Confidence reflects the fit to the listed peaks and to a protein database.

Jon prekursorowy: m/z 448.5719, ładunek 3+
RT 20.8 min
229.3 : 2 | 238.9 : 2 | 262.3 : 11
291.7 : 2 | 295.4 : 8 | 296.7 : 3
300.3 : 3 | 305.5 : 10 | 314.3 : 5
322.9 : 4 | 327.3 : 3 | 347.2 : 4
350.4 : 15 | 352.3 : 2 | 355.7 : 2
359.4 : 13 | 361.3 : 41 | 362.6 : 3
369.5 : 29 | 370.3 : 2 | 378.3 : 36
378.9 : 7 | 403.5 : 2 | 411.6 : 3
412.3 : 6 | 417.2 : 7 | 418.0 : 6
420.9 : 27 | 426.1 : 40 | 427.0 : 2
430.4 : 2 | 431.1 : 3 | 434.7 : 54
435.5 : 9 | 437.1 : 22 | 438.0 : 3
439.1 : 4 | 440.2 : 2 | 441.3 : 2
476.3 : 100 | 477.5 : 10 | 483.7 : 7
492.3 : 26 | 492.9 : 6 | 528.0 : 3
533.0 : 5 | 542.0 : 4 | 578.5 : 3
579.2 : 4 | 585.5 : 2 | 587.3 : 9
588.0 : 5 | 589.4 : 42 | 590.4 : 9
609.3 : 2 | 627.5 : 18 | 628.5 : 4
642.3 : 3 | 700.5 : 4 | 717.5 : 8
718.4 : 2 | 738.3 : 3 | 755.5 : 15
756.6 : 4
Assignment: GLRNGEQLDVSR
Chance of being right: 99%
PTMs: none
Formula: C54H94N20O20
Precursor mass error: -1.1 ppm
Intensity explained: 73%
Backbone bonds with an ion: 8 of 11
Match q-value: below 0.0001
Residues whose order the peaks leave open: G1-L2, N4-E6
Peak assignments: 262.3 = y2; 361.3 = y3; 476.3 = y4; 589.4 = y5; 295.4 = y5++; 717.5 = y6; 359.4 = y6++; 587.3 = y10++; 327.3 = b3; 627.5 = b6; 314.3 = b6++; 755.5 = b7; 378.3 = b7++; 434.7 = b8++; 492.3 = b9++; 542.0 = b10++; 585.5 = b11++; 350.4 = y6-H2O++; 369.5 = b7-H2O++; 426.1 = b8-H2O++; 477.5 = y4 13C; 590.4 = y5 13C; 628.5 = b6 13C; 718.4 = y6 13C; 756.6 = b7 13C

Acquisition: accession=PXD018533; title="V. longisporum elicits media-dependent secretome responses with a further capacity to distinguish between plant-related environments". The sample is from Verticillium longisporum. Conditions of this sample: strain: Vl43; material: culture supernatant (exoproteome); medium: simulated xylem medium; time: 4 days in test medium after 4 days pre-culture. Proteins were subjected to digestion with trypsin. The peptide ions were fragmented by CID; the mass spectrometer was LTQ Orbitrap Velos. The fragment scans are low resolution (about ±0.5 m/z).